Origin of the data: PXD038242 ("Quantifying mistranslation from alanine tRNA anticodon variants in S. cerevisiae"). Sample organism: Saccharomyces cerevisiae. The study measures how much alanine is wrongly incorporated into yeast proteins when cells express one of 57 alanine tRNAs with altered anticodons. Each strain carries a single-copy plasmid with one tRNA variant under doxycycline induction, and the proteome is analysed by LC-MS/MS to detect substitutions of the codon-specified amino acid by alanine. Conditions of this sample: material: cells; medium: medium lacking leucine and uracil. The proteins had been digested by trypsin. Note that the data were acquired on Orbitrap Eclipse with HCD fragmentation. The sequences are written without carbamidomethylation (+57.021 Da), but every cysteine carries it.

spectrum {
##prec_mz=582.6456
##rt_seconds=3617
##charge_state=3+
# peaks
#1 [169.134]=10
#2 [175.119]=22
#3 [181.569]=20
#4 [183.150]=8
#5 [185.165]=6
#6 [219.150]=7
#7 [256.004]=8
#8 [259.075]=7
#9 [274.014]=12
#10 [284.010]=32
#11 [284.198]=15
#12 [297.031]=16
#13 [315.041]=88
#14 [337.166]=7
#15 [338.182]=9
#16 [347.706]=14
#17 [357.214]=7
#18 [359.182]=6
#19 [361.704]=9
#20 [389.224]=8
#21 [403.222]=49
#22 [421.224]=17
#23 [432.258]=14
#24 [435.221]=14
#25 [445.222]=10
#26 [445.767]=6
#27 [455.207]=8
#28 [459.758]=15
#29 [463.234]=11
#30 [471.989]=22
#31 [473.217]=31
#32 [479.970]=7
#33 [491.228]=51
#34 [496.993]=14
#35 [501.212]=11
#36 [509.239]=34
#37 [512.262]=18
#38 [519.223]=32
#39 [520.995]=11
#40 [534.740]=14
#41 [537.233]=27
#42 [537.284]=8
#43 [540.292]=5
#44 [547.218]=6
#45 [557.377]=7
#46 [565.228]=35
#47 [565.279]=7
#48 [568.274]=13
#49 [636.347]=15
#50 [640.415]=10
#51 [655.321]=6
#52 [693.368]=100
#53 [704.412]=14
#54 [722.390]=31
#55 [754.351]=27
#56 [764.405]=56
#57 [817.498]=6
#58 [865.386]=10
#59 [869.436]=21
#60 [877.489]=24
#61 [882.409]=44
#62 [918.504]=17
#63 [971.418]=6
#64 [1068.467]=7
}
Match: GFHK[Acetyl]PIM[Oxidation]IAGGFGTVR
Probability correct: 0.98
Next best: none close
PTMs: acetylation on K4 and oxidation on M7
Molecular formula: C80H124N22O20S
Calculated mass: 1744.9083 Da
Precursor error: +3.8 ppm
Bond coverage: 8 of 15
Protein match: Phosphoribosylformylglycinamidine synthase (ADE6, P38972)
Protein positions: 445-460
Species: Saccharomyces cerevisiae
Observed mass: 1744.915 Da
Residues whose order the peaks leave open: G1-K4, P5-I6, G11-F12, G13-V15
What each peak is: 175.119 (y1), 338.182 (y7-H2O++), 361.704 (b6++), 432.258 (y4), 435.221 (b7++), 512.262 (b4), 636.347 (y6), 693.368 (y7), 764.405 (y8), 869.436 (b7), 877.489 (y9)